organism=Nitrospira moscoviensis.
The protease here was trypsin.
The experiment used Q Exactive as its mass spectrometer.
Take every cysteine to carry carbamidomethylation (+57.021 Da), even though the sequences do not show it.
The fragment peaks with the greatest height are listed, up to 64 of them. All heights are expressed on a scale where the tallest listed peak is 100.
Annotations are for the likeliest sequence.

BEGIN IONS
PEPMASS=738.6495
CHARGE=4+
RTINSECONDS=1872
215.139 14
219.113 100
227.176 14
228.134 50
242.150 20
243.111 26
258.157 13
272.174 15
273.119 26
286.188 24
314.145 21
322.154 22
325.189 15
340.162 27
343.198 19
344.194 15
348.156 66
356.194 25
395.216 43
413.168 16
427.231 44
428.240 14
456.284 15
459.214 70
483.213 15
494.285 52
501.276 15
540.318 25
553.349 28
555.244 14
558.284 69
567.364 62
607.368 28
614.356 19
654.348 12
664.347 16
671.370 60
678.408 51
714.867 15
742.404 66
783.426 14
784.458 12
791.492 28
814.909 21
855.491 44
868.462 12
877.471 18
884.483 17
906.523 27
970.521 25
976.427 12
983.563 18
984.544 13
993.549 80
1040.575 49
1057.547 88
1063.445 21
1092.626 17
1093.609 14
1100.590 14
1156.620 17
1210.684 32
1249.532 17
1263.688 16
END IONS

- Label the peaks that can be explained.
  322.15: y2 +M(+15.99)R, 459.21: y3 +H, 558.28: y4 +V, 671.37: y5 +I, 742.40: y6 +A, 855.49: y7 +I, 970.52: y8 +D, 1057.55: y9 +S, 1156.62: y10 +V, 664.35: y12²⁺ +GN, 714.87: y13²⁺ +T, 814.91: y15²⁺ +AE, 228.13: b2 +IN, 356.19: b3 +Q, 427.23: b4 +A, 540.32: b5 +L, 783.43: b7 +KD, 884.48: b8 +T, 983.56: b9 +V, 1040.58: b10 +G, 1210.68: b12 +IG, 877.47: b26³⁺, 258.16: y2-CH4SO, 395.22: y3-CH4SO, 494.29: y4-CH4SO, 607.37: y5-CH4SO, 654.35: y5-NH3, 678.41: y6-CH4SO, 791.49: y7-CH4SO, 906.52: y8-CH4SO, 993.55: y9-CH4SO, 1092.63: y10-CH4SO, 1263.69: y12-CH4SO, 242.15: internal GIA, 243.11: internal NQ, 273.12: internal TGN, 314.15: internal NQA

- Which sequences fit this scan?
  INQALKDTVGIGIAETGNVSDIAIVHM(+15.99)R
Confidence: confident
Next best: none

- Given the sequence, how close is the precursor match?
  The calculated m/z equals 738.6459; accordingly, the error equals +4.8 ppm.

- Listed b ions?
  b2, b3, b4, b5, b7, b8, b9, b10, b12 and b26.

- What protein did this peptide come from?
  TonB-dependent receptor (NITMOv2_1614, A0A0K2GAR6), residues 90 to 117.